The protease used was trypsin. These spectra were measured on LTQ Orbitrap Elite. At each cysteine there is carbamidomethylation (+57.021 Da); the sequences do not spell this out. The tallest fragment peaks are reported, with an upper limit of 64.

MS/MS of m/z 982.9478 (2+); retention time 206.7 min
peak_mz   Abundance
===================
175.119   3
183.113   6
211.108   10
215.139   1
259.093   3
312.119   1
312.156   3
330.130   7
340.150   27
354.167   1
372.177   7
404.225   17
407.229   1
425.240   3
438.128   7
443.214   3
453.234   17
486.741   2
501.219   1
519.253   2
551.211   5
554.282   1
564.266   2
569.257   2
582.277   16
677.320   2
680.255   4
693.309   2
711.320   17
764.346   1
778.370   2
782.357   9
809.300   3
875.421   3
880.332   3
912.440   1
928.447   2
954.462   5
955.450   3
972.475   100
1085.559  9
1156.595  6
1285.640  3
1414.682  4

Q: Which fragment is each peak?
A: 175.12 y1, 211.11 b2-H3PO4, 259.09 int EE, 312.12 int EEA-H2O, 330.13 int EEA, 340.15 b3-H3PO4, 354.17 int ELE-H2O, 372.18 int ELE, 404.23 y4, 438.13 b3, 443.21 int LEEA, 453.23 b4-H3PO4, 486.74 y10++, 501.22 int ELEE, 519.25 y5, 551.21 b4, 569.26 int PPTSAD, 582.28 b5-H3PO4, 677.32 y7, 680.26 b5, 711.32 b6-H3PO4, 778.37 y8, 782.36 b7-H3PO4, 809.30 b6, 875.42 y9, 880.33 b7, 954.46 y10-H2O, 955.45 y10-NH3, 972.48 y10, 1085.56 y11, 1156.60 y12, 1285.64 y13, 1414.68 y14

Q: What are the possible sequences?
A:
- [+42.0106]-S[+79.9663]VELEEALPPTSADGTAR	99%